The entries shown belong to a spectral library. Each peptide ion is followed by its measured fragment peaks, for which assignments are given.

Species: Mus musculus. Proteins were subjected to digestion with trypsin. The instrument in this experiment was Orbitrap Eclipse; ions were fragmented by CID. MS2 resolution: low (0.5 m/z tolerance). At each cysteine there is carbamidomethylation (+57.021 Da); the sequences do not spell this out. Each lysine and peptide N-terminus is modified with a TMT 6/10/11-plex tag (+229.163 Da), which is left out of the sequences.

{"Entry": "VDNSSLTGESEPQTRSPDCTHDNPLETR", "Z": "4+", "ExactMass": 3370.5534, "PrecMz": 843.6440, "mz": [276.3, 444.3, 464.9, 491.2, 558.3, 567.4, 615.2, 616.1, 622.2, 645.1, 669.3, 670.5, 675.4, 676.0, 712.2, 714.4, 729.4, 730.4, 732.3, 733.4, 747.5, 782.3, 790.4, 803.3, 809.6, 811.9, 816.9, 817.7, 822.4, 825.7, 826.3, 827.6, 828.7, 831.8, 834.4, 835.1, 881.5, 882.1, 900.4, 919.8, 946.4, 952.4, 976.8, 990.2, 1003.5, 1004.4, 1012.7, 1013.8, 1023.7, 1026.6, 1033.2, 1065.8, 1077.3, 1120.2, 1120.9, 1132.3, 1185.3, 1196.3, 1204.8, 1213.8, 1264.0, 1264.9, 1348.5, 1349.4], "intensity": [12, 8, 9, 8, 6, 6, 15, 6, 9, 6, 6, 7, 32, 11, 6, 18, 39, 17, 25, 6, 17, 7, 21, 6, 7, 27, 7, 7, 6, 7, 6, 18, 9, 11, 8, 11, 11, 14, 7, 36, 16, 8, 6, 6, 8, 9, 100, 9, 9, 8, 67, 42, 16, 10, 32, 8, 9, 7, 7, 43, 19, 8, 12, 6], "assignment": ["", "b2", "", "y8(2+)", "b3", "", "y5", "y5 iso1", "", "b4", "", "", "y17(3+)", "", "y6-NH3", "", "y6", "y6 iso1", "b5", "b5 iso1", "y19(3+)", "", "y20(3+)", "", "y21(3+)", "", "", "", "", "", "y7-H2O", "", "", "", "", "", "", "", "", "b23(3+)", "b7", "", "y26(3+)", "", "b8 or y17-H2O(2+)", "", "y17(2+)", "", "", "", "b26(3+)", "b18(2+)", "y18(2+)", "", "y19(2+)", "b9", "y20(2+)", "", "", "y21(2+)", "y22(2+)", "", "b11", "b11 iso1"]}
ID confidence: 99%

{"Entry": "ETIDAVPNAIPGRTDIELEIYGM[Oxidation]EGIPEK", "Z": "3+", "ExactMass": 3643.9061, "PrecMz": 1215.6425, "mz": [376.3, 602.4, 603.3, 688.3, 689.4, 759.3, 760.2, 772.4, 858.4, 859.4, 891.0, 901.4, 902.2, 1012.5, 1041.5, 1068.0, 1069.4, 1088.5, 1092.7, 1106.4, 1132.9, 1133.6, 1139.8, 1147.7, 1150.6, 1155.8, 1158.3, 1158.9, 1163.0, 1164.5, 1165.8, 1171.5, 1172.1, 1180.8, 1184.0, 1186.4, 1187.5, 1188.9, 1189.8, 1194.3, 1195.1, 1197.2, 1199.0, 1244.6, 1245.7, 1253.7, 1254.7, 1271.5, 1343.7, 1363.0, 1395.1, 1406.0, 1434.4, 1438.3, 1444.5, 1448.3, 1459.5, 1467.2, 1480.1, 1491.0, 1509.2, 1522.8, 1523.6, 1712.9], "intensity": [4, 31, 12, 17, 8, 12, 6, 6, 19, 12, 18, 4, 5, 5, 5, 13, 7, 7, 4, 4, 5, 11, 7, 5, 5, 5, 4, 4, 9, 7, 9, 7, 7, 11, 24, 5, 6, 14, 19, 8, 100, 11, 12, 7, 4, 5, 7, 15, 5, 20, 26, 7, 5, 4, 4, 13, 4, 4, 17, 18, 6, 16, 21, 5], "assignment": ["y1", "y3", "y3 iso1", "b4", "b4 iso1", "b5", "b5 iso1", "y5", "b6", "b6 iso1", "b15(2+)", "y6", "", "", "", "b18(2+)", "b8", "y8-NH3", "", "", "", "", "", "", "", "", "", "", "", "", "", "", "", "", "", "", "", "b20(2+)", "", "", "", "", "", "", "", "b10", "", "", "", "", "", "", "", "", "", "", "", "", "", "", "", "", "", ""]}
ID confidence: 99%

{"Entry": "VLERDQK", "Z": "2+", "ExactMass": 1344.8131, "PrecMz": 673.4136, "mz": [230.2, 301.2, 329.4, 376.3, 388.3, 398.1, 442.4, 486.2, 487.3, 494.8, 503.7, 504.3, 509.3, 514.3, 546.9, 555.8, 571.3, 586.0, 587.3, 594.6, 596.0, 598.5, 601.3, 612.2, 612.9, 619.2, 629.7, 637.4, 638.2, 641.4, 643.4, 650.9, 652.3, 655.5, 656.4, 661.8, 664.0, 664.8, 665.6, 685.3, 727.4, 745.3, 770.4, 775.4, 794.3, 795.5, 825.3, 842.4, 843.4, 904.5, 970.7, 988.4, 1000.5, 1017.5, 1116.6, 1170.5, 1171.4, 1172.4, 1173.9, 1187.6, 1188.6, 1189.6, 1190.6, 1191.6], "intensity": [14, 5, 8, 7, 8, 6, 4, 11, 11, 9, 3, 70, 2, 2, 2, 9, 15, 8, 4, 19, 15, 2, 5, 10, 4, 11, 2, 3, 2, 13, 25, 6, 17, 4, 10, 3, 5, 100, 3, 5, 8, 5, 3, 13, 5, 5, 8, 78, 6, 4, 8, 10, 3, 14, 9, 5, 5, 2, 7, 18, 27, 13, 22, 25], "assignment": ["", "a1", "", "y1", "y4(2+)", "", "b2", "y2-H2O", "y2-NH3", "", "", "y2", "y6(2+)", "", "", "", "b3", "", "", "", "", "", "y3-H2O", "", "", "y3", "", "", "", "", "", "", "", "", "", "", "", "precursor-H2O(2+)", "", "", "b4", "", "", "y4", "", "", "", "b5", "b5 iso1", "y5", "", "", "y6-NH3", "y6", "", "", "", "", "", "", "", "", "", ""]}
ID confidence: 99%

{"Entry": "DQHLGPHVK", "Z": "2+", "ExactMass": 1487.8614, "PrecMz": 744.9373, "mz": [230.3, 303.2, 345.2, 359.2, 376.2, 387.3, 472.6, 473.2, 475.3, 507.8, 543.3, 564.0, 564.6, 571.3, 572.9, 582.1, 588.3, 589.3, 596.6, 610.2, 612.2, 658.0, 665.8, 666.3, 666.8, 667.6, 672.4, 685.4, 687.5, 689.3, 691.3, 695.3, 695.8, 702.2, 702.7, 704.3, 709.4, 711.8, 712.9, 715.3, 723.5, 727.0, 727.6, 728.3, 735.9, 736.8, 766.3, 780.2, 879.5, 890.9, 957.1, 965.9, 993.6, 1014.3, 1016.5, 1039.4, 1113.5, 1127.5, 1330.6, 1331.7, 1333.3, 1333.8, 1334.5, 1335.1], "intensity": [5, 4, 5, 6, 16, 5, 3, 3, 6, 3, 8, 11, 6, 15, 15, 4, 4, 10, 3, 9, 3, 3, 4, 4, 3, 3, 4, 19, 3, 9, 6, 4, 3, 3, 3, 5, 11, 5, 100, 4, 63, 10, 5, 20, 43, 17, 18, 9, 5, 3, 3, 13, 5, 4, 5, 5, 9, 4, 3, 10, 3, 3, 3, 4], "assignment": ["", "", "b1", "y1-NH3", "y1", "", "", "b2", "y2", "", "", "", "", "", "y8(2+)", "", "", "", "", "b3", "y3", "", "", "", "", "", "", "", "", "", "y4-H2O", "a4", "", "", "", "", "y4", "", "", "", "b4", "", "", "", "precursor-H2O(2+)", "", "y5", "b5", "y6", "", "", "", "", "", "y7", "", "b8", "y8-NH3", "", "", "", "", "", ""]}
ID confidence: 99%

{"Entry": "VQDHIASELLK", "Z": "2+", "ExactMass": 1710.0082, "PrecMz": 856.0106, "mz": [301.2, 329.3, 376.3, 457.2, 489.4, 490.4, 570.2, 572.3, 573.3, 602.4, 603.5, 683.3, 709.4, 710.4, 731.5, 732.4, 777.8, 778.3, 779.2, 792.4, 794.4, 802.9, 803.5, 813.5, 816.3, 818.4, 819.5, 821.3, 822.4, 823.3, 824.7, 828.1, 829.6, 835.1, 838.3, 839.6, 844.4, 847.4, 848.2, 889.4, 890.4, 893.4, 894.6, 950.0, 962.4, 1002.5, 1003.4, 1109.5, 1110.7, 1139.5, 1140.6, 1222.5, 1223.5, 1255.6, 1335.6, 1336.7, 1366.6, 1383.5, 1482.7, 1553.8, 1554.8, 1555.9, 1556.7, 1557.7], "intensity": [5, 9, 29, 7, 12, 6, 6, 76, 31, 14, 12, 5, 23, 11, 8, 6, 8, 7, 13, 44, 7, 7, 5, 5, 7, 15, 16, 5, 16, 23, 63, 7, 5, 23, 34, 8, 6, 37, 7, 24, 29, 9, 12, 7, 6, 10, 15, 6, 12, 31, 100, 5, 14, 10, 8, 18, 5, 16, 8, 13, 11, 5, 14, 17], "assignment": ["a1", "b1", "y1", "b2", "y2", "", "y8(2+)", "b3", "b3 iso1", "y3", "", "", "b4", "b4 iso1", "y4", "", "", "", "", "", "a5", "", "", "", "", "y5", "", "", "b5", "", "", "", "", "", "", "", "", "precursor-H2O(2+)", "", "y6", "", "b6", "", "", "b7-H2O", "y7", "", "b8", "", "y8", "", "b9", "", "", "b10", "", "", "", "", "", "", "", "", ""]}
ID confidence: 99%